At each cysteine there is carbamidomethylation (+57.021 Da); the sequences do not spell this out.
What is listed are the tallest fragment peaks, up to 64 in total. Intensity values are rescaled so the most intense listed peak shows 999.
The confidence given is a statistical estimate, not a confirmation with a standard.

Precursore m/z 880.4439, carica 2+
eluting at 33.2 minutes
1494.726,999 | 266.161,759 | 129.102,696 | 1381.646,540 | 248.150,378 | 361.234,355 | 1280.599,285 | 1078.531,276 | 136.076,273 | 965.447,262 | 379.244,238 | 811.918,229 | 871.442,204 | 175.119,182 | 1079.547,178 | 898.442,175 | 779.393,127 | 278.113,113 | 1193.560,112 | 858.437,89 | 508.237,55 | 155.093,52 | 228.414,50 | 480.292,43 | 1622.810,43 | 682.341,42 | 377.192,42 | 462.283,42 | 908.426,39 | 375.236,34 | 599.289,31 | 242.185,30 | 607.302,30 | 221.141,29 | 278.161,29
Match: HKLTSDLGETAVMAMR (very high)
PTMs: none | Molecular formula: C73H126N22O24S2 | Precursor mass error: -1.4 ppm | Share of listed intensity explained: 75% | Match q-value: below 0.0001 | Protein: beta-glucosidase (CCNA_03149, A0A0H3CBJ4) | Neutral mass: 1758.873 Da | Order taken from the database: T10-A11, A14-M15
Peak assignments:
ion	m/z
y1	175.119
y3	377.192
y4	508.237
y5	607.302
y7	779.393
y8	908.426
y9	965.447
y10	1078.531
y11	1193.560
y12	1280.599
y13	1381.646
y14	1494.726
y15	1622.810
y15^2	811.918
b2	266.161
b3	379.244
b4	480.292
b6	682.341
b2-H2O	248.150
b3-H2O	361.234
b4-H2O	462.283
parent-H2O^2	871.442
KL internal	242.185

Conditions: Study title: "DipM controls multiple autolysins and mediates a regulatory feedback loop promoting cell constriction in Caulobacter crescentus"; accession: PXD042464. Organism(s): Caulobacter vibrioides. The protein sample was treated with trypsin for digestion. Note that the data were acquired on Q Exactive Plus with HCD fragmentation.